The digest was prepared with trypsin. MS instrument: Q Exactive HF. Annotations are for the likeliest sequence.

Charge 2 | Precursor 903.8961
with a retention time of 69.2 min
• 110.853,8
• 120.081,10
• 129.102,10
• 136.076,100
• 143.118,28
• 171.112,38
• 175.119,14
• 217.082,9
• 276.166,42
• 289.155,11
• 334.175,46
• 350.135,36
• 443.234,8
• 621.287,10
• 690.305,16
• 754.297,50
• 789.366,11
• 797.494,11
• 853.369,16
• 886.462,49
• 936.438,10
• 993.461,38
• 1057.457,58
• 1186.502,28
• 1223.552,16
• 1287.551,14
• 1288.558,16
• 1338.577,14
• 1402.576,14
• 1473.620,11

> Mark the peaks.
y1 at 175.119, y2 at 276.166, y6 at 754.297, y7 at 853.369, y9 at 1057.457, y10 at 1186.502, y11 at 1287.551, y12 at 1402.576, y13 at 1473.620, b2 at 171.112, b3 at 334.175, b6 at 621.287, y6-CH4SO at 690.305, y8-CH4SO at 936.438, y9-CH4SO at 993.461, y11-CH4SO at 1223.552, y12-CH4SO at 1338.577, a2 at 143.118, int. DT at 217.082, int. YAD at 350.135, imm(F) at 120.081, imm(Y) at 136.076, y11 M+1 at 1288.558

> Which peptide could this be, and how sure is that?
AVYADTEGFVSEM[+15.9949]DTR (confidence 0.99)

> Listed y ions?
y1, y2, y6, y7, y9, y10, y11, y12 and y13.

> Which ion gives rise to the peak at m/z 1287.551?
The signal at m/z 1287.551 is annotated y11: the last 11 residues (TEGFVSEMDTR), charge 1+.